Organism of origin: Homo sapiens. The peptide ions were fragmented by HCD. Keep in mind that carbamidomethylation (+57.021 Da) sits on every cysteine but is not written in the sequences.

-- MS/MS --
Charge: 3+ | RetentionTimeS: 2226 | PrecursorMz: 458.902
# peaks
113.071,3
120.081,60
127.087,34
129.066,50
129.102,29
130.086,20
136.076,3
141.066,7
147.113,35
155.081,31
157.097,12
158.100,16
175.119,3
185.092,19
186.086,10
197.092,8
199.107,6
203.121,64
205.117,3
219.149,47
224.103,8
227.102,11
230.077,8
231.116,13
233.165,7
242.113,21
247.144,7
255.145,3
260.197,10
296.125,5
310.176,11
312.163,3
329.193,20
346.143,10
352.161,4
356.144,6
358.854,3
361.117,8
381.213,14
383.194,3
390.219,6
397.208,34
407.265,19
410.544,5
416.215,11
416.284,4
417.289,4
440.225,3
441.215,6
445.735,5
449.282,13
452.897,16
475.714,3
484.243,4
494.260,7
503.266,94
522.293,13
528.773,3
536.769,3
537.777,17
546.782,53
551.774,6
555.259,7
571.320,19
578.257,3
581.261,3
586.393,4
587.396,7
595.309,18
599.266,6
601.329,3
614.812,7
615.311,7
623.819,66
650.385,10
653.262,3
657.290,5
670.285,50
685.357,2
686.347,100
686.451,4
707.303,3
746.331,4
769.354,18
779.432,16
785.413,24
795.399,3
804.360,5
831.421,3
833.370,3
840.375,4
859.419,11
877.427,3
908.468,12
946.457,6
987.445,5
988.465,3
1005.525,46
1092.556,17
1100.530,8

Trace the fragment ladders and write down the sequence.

For the precursor at m/z 458.902 in charge state 3+, the neutral mass is 1373.684 Da.

y ladder, starting at 19.018 for water plus a proton, read from the C-terminus:
y1 147.113: +128.095 = K
y2 260.197: +113.084 = L/I
y3 407.265: +147.068 = F
y4 522.293: +115.028 = D
y5 650.385: +128.092 = K
y6 779.432: +129.047 = E
y7 908.468: +129.036 = E
y8 1005.525: +97.057 = P
y9 1092.556: +87.031 = S
From the final y ion to the whole peptide (MH+): 282.14 = a stretch that the mass alone does not identify

b ladder, read from the N-terminal end, beginning with a proton (1.007):
b ion 129.066: +128.059 = a gap, perhaps Q, or A + G
b ion 186.086: +57.020 = G

Across the two ladders, b 186.086 to the complement of y 1092.556: 97.06 = P

These steps get as far as [gap 128.059]GPSPEEKDFLK, leaving the gaps open. L stands for leucine or isoleucine, which have the same mass.

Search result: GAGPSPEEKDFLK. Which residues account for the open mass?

GA accounts for the 128.059 gap (calc. 128.059).
Calculated mass 1373.683 Da; observed 1373.684 Da.

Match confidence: very high
Ion assignments: y1 (147.11), y2 (260.20), y3 (407.27), y4 (522.29), y5 (650.39), y6 (779.43), y6 2+ (390.22), y7 (908.47), y8 (1005.53), y8 2+ (503.27), y9 (1092.56), y9 2+ (546.78), y10 2+ (595.31), y10 3+ (397.21), y11 2+ (623.82), y11 3+ (416.22), b2 (129.07), b3 (186.09), y1-H2O (129.10), y1-NH3 (130.09), y6-H2O 2+ (381.21), y7-H2O 2+ (445.74), y8-H2O 2+ (494.26), y9-H2O 2+ (537.78), y11-H2O 2+ (614.81), y11-NH3 2+ (615.31), b5-H2O (352.16), b7-H2O (578.26), b8-H2O (707.30), b10-H2O 2+ (475.71), precursor-H2O 3+ (452.90), internal GP-CO (127.09), internal GP (155.08), internal PS-CO (157.10), internal PS (185.09), internal PE-CO (199.11), internal GPS-H2O (224.10), internal PE (227.10), internal GPS (242.11), internal PEE (356.14), internal PEEK (484.24), internal PEEKD (599.27), internal PEEKDF (746.33), imm. F (120.08)
Likely interfering peptide: FVDNMYK [z=2] - b2 (247.14), y2 (310.18), y3 (441.22), y4 (555.26), y5 (670.29), y6 (769.35)